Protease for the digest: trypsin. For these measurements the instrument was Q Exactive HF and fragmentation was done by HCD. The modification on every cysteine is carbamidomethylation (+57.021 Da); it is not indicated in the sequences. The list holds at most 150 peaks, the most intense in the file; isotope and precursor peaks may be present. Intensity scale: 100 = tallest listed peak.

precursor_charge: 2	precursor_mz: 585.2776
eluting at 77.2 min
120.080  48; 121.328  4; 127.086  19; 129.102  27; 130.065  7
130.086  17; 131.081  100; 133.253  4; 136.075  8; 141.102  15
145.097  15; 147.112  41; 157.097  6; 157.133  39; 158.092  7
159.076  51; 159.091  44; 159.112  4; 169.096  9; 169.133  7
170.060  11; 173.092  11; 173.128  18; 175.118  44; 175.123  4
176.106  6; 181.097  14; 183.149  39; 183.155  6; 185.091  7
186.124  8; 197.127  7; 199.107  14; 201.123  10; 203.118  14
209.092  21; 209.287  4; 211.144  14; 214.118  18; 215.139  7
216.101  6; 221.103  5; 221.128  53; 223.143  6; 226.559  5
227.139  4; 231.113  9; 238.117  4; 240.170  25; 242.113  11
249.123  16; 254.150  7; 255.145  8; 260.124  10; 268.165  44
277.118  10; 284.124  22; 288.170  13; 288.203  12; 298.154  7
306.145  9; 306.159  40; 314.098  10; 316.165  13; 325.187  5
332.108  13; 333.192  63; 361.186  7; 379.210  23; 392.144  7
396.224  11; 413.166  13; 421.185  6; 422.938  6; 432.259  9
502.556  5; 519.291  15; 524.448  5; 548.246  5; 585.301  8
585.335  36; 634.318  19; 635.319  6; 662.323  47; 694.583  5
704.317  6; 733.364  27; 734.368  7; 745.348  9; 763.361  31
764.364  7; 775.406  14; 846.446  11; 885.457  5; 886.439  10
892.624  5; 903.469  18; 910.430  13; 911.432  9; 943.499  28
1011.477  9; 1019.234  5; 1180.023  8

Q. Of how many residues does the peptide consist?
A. Peptide length = 10 residues.

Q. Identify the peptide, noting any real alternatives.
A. SATFEDSVWK
Estimated confidence: almost certain, 99%

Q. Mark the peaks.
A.
- 131.08: a2
- 333.19: y2
- 159.08: b2
- 120.08: imm(F)
- 159.09: imm(W)
- 147.11: y1
- 763.36: y6
- 129.10: y1-H2O
- 634.32: y5
- 130.09: y1-NH3
- 519.29: y4
- 332.11: int(EDS)
- 316.17: y2-NH3
- 910.43: y7
- 242.11: b3-H2O
- 260.12: b3
- 314.10: int(EDS-H2O)
- 1011.48: y8
- 911.43: y7 iso1
- 432.26: y3
- 745.35: y6-H2O
- 764.36: y6 iso1
- 392.14: int(FED)
- 635.32: y5 iso1